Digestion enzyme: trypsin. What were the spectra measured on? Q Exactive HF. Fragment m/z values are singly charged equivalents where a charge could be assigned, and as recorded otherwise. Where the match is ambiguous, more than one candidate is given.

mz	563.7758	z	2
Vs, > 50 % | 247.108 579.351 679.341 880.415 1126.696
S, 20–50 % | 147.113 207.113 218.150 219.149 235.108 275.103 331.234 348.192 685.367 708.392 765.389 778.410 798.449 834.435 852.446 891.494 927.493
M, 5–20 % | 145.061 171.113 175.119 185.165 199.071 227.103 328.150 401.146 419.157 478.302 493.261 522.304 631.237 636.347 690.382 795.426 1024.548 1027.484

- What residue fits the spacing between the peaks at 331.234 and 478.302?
  Taking the difference yields 147.068, in agreement with phenylalanine (F), residue mass 147.068.

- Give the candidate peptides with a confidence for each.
  [Gln->pyro-Glu]-QYGSETFLAK [confident]

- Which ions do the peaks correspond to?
  m/z 145.061: internal GS
m/z 147.113: y1
m/z 218.150: y2
m/z 247.108: a2
m/z 275.103: b2
m/z 331.234: y3
m/z 401.146: b4-H2O
m/z 419.157: b4
m/z 478.302: y4
m/z 579.351: y5
m/z 631.237: b6-H2O
m/z 690.382: y6-H2O
m/z 708.392: y6
m/z 795.426: y7
m/z 834.435: y8-H2O
m/z 852.446: y8

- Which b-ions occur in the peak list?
  b2 and b4.

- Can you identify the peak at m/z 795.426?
  mz=795.426; ion=y7; description=the last 7 residues (SETFLAK), charge 1+

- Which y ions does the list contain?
  y1, y2, y3, y4, y5, y6, y7 and y8.